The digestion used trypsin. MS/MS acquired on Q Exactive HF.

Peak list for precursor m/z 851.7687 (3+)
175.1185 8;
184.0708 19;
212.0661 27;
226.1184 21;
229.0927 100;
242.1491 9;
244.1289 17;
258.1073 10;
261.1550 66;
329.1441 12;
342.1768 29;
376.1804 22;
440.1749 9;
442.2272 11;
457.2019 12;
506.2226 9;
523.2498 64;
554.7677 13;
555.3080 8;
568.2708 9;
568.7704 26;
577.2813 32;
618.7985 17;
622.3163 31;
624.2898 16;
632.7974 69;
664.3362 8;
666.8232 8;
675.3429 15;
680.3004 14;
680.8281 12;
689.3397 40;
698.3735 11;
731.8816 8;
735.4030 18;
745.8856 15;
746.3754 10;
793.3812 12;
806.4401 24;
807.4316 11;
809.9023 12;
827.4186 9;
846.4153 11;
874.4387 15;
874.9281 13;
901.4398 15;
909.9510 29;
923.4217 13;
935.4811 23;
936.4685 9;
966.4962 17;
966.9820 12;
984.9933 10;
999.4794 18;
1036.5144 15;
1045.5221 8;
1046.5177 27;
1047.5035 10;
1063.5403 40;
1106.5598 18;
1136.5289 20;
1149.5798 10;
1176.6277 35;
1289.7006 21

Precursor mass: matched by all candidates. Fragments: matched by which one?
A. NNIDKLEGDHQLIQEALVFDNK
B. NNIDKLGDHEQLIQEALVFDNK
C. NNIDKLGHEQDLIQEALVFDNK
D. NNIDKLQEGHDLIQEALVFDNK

The peptide is NNIDKLEGDHQLIQEALVFDNK (A). In terms of matched b and y ions, the counts are 27 for A, 25 for B, 24 for C and 24 for D.

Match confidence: 0.99
Matched peaks: b2-NH3 at 212.0661 | b2 at 229.0927 | QL internal at 242.1491 | y2-NH3 at 244.1289 | QE internal at 258.1073 | y2 at 261.1550 | QEA internal at 329.1441 | b3 at 342.1768 | y3 at 376.1804 | b4-NH3 at 440.1749 | IQEA internal at 442.2272 | b4 at 457.2019 | y4-NH3 at 506.2226 | y4 at 523.2498 | b5-NH3 at 568.2708 | b10++ at 568.7704 | y5 at 622.3163 | b11-NH3++ at 624.2898 | b11++ at 632.7974 | b12-NH3++ at 680.8281 | b12++ at 689.3397 | b6 at 698.3735 | y6 at 735.4030 | b13++ at 745.8856 | y7 at 806.4401 | b14++ at 809.9023 | b7 at 827.4186 | b15++ at 874.4387 | b16-NH3++ at 901.4398 | b16++ at 909.9510 | y8 at 935.4811 | b17++ at 966.4962 | y17++ at 984.9933 | b9 at 999.4794 | y9-H2O at 1045.5221 | y9-NH3 at 1046.5177 | y9 at 1063.5403 | y19++ at 1106.5598 | b10 at 1136.5289 | y10 at 1176.6277 | y11 at 1289.7006